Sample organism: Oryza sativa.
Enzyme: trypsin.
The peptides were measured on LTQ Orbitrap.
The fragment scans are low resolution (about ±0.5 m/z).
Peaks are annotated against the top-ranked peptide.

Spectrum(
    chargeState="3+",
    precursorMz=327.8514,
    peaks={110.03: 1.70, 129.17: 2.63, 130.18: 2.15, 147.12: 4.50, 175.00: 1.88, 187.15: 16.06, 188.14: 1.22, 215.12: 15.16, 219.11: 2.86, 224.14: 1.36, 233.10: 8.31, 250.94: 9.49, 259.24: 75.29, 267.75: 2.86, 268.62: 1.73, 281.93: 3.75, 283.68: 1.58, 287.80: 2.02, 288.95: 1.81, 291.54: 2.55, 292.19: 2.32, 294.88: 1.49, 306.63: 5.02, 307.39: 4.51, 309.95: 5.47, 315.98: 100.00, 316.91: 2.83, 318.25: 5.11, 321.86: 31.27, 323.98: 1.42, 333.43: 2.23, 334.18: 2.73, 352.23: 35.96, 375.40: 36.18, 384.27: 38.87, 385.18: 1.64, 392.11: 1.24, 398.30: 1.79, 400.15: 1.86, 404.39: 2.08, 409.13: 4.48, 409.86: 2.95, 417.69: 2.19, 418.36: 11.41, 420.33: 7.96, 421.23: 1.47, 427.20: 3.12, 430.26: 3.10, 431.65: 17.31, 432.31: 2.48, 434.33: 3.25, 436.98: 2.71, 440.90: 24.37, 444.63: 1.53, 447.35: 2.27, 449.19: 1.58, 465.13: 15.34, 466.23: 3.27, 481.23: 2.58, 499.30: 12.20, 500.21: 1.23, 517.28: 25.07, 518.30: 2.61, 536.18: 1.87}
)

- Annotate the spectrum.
  147.12 y1, 187.15 a2, 215.12 b2, 233.10 b4²⁺, 259.24 y5²⁺, 315.98 y6²⁺, 321.86 precursor-H2O³⁺, 334.18 b3-H2O, 352.23 b3, 375.40 y7-H2O²⁺, 384.27 y7²⁺, 418.36 b8²⁺, 440.90 y8²⁺, 499.30 y5-H2O, 500.21 y5-H2O isotope, 517.28 y5, 518.30 y5 isotope

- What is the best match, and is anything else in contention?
  1. TIHIPSGEK	near certain

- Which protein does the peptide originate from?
  Aconitate hydratase (LOC_Os03g04410, Q10S34), residues 834 to 842 (not unique: other genes encoding it, 1).

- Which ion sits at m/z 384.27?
  m/z 384.27 is identified as y7²⁺, representing the last 7 residues (HIPSGEK), charge 2+.

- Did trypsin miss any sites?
  No missed sites.